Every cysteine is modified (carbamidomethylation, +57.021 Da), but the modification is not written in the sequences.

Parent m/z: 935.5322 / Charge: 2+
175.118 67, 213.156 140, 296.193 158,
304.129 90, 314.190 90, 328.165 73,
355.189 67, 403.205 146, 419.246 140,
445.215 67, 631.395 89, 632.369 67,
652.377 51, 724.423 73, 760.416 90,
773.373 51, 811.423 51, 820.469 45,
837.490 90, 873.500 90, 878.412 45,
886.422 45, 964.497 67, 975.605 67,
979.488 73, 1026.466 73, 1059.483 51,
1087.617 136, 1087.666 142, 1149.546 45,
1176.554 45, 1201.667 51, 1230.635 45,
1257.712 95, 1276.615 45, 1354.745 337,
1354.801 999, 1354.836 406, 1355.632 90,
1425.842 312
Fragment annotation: y1 +R = 175.118, y3 +PF = 419.246, y5 +IV = 631.395, y9 = 1087.666, y12 +PGL = 1354.801, y13 +A = 1425.842, b2 +VL = 213.156, y15-H2O^2 = 820.469, b3-H2O = 296.193
Sequence: VLTMAPGLITLEIVPFR [90%]
Calculated monoisotopic mass: 1869.0798 Da | Mass error: -16.0 ppm | Backbone bonds with an ion: 7 of 16 | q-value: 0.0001

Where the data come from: Taxon: Homo sapiens. Experimental condition: strain: 201B7 induced pluripotent stem cell line (passage 32); material: cell lysate tryptic digest. Proteins were proteolysed with trypsin. Note that the instrument was TripleTOF 5600.